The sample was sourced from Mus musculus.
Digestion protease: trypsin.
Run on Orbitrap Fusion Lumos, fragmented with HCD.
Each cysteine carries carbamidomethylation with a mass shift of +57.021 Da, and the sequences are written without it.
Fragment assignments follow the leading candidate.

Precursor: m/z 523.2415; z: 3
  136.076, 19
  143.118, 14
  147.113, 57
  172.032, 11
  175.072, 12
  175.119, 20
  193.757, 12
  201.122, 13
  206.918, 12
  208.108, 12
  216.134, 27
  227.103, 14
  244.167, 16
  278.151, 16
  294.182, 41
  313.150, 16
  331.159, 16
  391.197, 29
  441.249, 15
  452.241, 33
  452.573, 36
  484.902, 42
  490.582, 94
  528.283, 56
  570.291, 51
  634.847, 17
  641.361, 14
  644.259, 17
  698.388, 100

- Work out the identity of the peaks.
  147.113	y_1
175.072	a_2
201.122	internal LS
216.134	internal SK
294.182	y_2
313.150	b_3-H2O
331.159	b_3
441.249	y_3
490.582	precursor-H3PO4^3+
528.283	y_4
570.291	y_10-H3PO4^2+
641.361	y_5
644.259	b_6-H3PO4
698.388	y_6

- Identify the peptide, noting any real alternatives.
  - DSKS[+79.9663]EDKGLSFFK	90%
- DS[+79.9663]KSEDKGLSFFK	10%
The fragments leave the site open.